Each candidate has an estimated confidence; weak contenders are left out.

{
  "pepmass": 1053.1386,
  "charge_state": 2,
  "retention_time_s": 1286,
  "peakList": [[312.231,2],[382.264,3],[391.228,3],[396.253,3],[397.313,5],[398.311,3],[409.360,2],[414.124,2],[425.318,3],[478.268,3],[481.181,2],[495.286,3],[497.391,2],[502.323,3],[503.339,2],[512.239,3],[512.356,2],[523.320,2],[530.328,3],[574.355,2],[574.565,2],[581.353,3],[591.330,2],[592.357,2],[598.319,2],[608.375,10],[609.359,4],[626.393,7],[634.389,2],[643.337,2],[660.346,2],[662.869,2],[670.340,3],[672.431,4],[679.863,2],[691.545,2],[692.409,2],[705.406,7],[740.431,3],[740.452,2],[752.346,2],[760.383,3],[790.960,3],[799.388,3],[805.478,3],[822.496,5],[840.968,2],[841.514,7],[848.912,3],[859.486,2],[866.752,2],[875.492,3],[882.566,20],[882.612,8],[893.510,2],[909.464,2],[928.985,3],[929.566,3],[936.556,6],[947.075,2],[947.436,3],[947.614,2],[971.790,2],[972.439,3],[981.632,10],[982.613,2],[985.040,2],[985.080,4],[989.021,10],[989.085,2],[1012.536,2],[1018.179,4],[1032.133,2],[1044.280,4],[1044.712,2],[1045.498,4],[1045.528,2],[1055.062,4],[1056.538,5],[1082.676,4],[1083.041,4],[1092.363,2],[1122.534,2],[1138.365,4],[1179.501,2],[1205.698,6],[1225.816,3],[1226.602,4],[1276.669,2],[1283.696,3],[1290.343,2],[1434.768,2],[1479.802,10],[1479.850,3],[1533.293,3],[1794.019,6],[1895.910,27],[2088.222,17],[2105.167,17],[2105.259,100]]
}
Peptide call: VLVISNPVNSTVPIVAEILK (99%)
Chemical formula: C97H169N23O28; Precursor error: +5.7 ppm; Intensity explained: 41%; Backbone bonds with an ion: 11 of 19; Termini: one end was not made by the enzyme
Peak labels: 2105.26 = parent, 882.57 = y(8), 608.38 = b(6)-H2O, 981.63 = y(9), 626.39 = b(6), 1794.02 = y(17), 1205.70 = b(12)-H2O, 936.56 = b(9), 822.50 = b(8), 1082.68 = y(10), 609.36 = b(6)-NH3, 672.43 = y(6), 1479.85 = y(14), 502.32 = y(4), 425.32 = b(4), 805.48 = b(8)-NH3, 598.32 = internal PVNSTV, 312.23 = b(3), 947.08 = y(18)++, 740.45 = y(14)++, 840.97 = y(16)++

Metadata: Protease used: trypsin. The instrument was autoflex, and the fragmentation method was CID.